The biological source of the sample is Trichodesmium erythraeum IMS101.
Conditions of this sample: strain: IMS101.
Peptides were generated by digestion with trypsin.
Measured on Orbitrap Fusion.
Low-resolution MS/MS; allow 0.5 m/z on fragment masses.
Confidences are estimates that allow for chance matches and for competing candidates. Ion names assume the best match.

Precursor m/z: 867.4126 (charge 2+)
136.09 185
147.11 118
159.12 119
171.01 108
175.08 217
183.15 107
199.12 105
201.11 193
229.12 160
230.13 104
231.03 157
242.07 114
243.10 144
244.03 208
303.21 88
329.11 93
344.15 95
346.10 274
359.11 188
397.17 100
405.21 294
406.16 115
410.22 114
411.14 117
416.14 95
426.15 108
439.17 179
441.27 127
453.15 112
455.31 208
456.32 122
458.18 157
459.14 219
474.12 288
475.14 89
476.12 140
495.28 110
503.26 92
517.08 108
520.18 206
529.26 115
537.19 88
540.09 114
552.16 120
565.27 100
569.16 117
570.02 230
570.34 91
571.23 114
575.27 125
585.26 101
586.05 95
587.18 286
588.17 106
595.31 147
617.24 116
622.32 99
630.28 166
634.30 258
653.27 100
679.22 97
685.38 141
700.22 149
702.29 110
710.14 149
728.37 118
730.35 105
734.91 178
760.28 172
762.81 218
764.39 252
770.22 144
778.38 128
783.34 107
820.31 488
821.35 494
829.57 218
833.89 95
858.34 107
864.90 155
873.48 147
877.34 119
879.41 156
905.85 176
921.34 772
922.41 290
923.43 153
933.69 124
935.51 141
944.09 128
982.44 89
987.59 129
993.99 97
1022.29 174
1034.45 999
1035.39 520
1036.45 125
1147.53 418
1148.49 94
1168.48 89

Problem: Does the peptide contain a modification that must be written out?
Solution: No modification to report.

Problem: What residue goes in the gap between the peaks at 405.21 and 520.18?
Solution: Here the gap is 114.97, a match for aspartate (D) with its residue mass of 115.03.

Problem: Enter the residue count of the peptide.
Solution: Residues: 14.

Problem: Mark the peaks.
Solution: {"y1": 175.08, "y3": 405.21, "y4": 520.18, "y5": 634.30, "y6": 820.31, "y7": 921.34, "y8": 1034.45, "y9": 1147.53, "b2": 229.12, "b3": 344.15, "b4": 459.14, "b5": 587.18, "b6": 700.22, "y5-NH3": 617.24, "b5-H2O": 569.16, "a2": 201.11, "prec-H2O^2": 858.34, "W immonium": 159.12, "b5 13C": 588.17, "y7 13C": 922.41, "y8 13C": 1035.39, "y9 13C": 1148.49}

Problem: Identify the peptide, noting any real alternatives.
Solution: IDDDQIITWNDMVR (near certain, 99%)

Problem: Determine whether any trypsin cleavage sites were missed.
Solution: Missed sites: 0.

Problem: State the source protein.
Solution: Glutamate--tRNA ligase (gltX, Q119Z5), residues 149 to 162.